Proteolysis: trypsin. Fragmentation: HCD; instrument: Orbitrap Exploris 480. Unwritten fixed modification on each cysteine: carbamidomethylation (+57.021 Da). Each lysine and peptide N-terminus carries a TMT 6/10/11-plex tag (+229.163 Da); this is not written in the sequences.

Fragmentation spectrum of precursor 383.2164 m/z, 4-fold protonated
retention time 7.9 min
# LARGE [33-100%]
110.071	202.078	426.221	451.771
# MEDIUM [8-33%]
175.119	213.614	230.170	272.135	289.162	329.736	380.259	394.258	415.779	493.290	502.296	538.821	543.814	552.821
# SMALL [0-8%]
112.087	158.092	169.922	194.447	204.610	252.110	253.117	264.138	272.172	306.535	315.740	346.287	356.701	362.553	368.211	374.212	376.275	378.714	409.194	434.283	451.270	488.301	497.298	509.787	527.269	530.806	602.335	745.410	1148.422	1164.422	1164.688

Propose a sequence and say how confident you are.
{"AKEDTTHNR": "99%"}

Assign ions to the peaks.
y1: 175.119
y2: 289.162
y3: 426.221
y3^2+: 213.614
y4: 527.269
y4^2+: 264.138
b2^2+: 329.736
b3^2+: 394.258
b4^2+: 451.771
b5^2+: 502.296
b6^2+: 552.821
y1-NH3: 158.092
y2-NH3: 272.135
y3-NH3: 409.194
b5-H2O^2+: 493.290
b6-H2O^2+: 543.814
parent-H2O^4+: 378.714
HN internal: 252.110
KED internal: 602.335
imm. H: 110.071
imm. R-NH3: 112.087
cleaved tag: 230.170

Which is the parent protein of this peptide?
Large ribosomal subunit protein bL17 (rplQ, A0A0N0ZUD8, Chryseobacterium indologenes), residues 55 to 63; number of other genes with the same peptide: 1.

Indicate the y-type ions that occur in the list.
y1, y2, y3 and y4.